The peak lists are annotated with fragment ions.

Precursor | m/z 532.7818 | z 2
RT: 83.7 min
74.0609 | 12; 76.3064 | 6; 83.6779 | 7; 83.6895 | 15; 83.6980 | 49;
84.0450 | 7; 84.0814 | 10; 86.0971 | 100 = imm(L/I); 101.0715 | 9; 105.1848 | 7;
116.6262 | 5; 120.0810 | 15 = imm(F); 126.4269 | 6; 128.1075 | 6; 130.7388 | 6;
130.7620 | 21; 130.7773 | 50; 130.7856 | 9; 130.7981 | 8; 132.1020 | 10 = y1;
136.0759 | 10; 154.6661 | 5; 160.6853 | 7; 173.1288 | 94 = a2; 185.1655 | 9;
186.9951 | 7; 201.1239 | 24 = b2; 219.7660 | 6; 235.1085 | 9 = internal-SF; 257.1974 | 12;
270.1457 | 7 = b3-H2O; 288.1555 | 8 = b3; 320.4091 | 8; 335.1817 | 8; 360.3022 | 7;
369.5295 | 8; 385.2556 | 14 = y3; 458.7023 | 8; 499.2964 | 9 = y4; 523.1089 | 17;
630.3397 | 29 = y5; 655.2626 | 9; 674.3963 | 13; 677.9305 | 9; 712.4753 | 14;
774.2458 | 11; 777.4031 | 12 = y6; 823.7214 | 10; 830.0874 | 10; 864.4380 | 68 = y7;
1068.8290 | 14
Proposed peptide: SLSFMNPRL
Confidence: 99%
Theoretical neutral mass: 1063.5485 Da; Precursor mass error: +0.6 ppm; Bonds covered: 6 of 8; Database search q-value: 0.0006; Source protein: AP-3 complex subunit mu-1 (AP3M1, Q9Y2T2); Stretches of unproven order: S1-L2, P7-R8

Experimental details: The biological source of the sample is Homo sapiens. There was no protease digestion in this experiment. Mass spectrometer used: Q Exactive HF.